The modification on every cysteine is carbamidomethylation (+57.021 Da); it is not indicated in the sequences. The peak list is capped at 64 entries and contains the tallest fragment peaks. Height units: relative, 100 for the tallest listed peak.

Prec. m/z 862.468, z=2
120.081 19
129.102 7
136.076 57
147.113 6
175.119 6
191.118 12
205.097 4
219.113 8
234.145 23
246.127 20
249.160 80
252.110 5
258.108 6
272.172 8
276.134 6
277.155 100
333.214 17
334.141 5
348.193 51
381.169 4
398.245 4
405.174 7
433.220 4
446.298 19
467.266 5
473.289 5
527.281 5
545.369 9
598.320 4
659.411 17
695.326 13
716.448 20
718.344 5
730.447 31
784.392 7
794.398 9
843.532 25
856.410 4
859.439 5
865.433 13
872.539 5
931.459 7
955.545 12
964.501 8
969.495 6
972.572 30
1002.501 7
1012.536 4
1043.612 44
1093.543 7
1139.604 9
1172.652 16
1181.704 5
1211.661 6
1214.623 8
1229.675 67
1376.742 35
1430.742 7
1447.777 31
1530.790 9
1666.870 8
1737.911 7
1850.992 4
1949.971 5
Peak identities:
- 120.081: immonium F
- 129.102: y1-H2O
- 136.076: immonium Y
- 147.113: y1
- 191.118: int(AF-CO)
- 205.097: int(FG)
- 219.113: int(AF)
- 234.145: y2
- 249.160: a2
- 258.108: int(GEA)
- 276.134: int(AFG)
- 277.155: b2
- 333.214: y3
- 334.141: int(FGE)
- 348.193: b3
- 405.174: int(AFGE)
- 446.298: y4
- 545.369: y5
- 659.411: y6
- 730.447: y7
- 843.532: y8
- 955.545: y9-NH3
- 972.572: y9
- 1043.612: y10
- 1172.652: y11
- 1211.661: y12-H2O
- 1229.675: y12
- 1376.742: y13
- 1430.742: y14-NH3
- 1447.777: y14
Candidate: YLAFGEAELANVLVSK
Conf.: 0.99
Modifications: none
Elemental formula: C80H126N18O24
Calculated mass: 1722.9192 Da
Explained intensity: 76%
Bond coverage: 14 of 15
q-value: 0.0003
From protein: Aminopeptidase N (pepN, A0A7H8UIF1)
Protein positions: 687-702
Species: Enterobacter cloacae

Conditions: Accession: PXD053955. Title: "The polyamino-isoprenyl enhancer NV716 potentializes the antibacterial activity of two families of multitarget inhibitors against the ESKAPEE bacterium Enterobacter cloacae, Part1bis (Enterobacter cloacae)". The sample material stems from Enterobacter cloacae. Conditions of this sample: strain: ATCC 23355; material: cell lysate; extract: streptavidin enrichment of click-labelled proteins. The peptides come from proteins digested with trypsin. Measured on Q Exactive Plus. Fragment peaks have been charge-reduced to 1+ wherever their charge could be determined.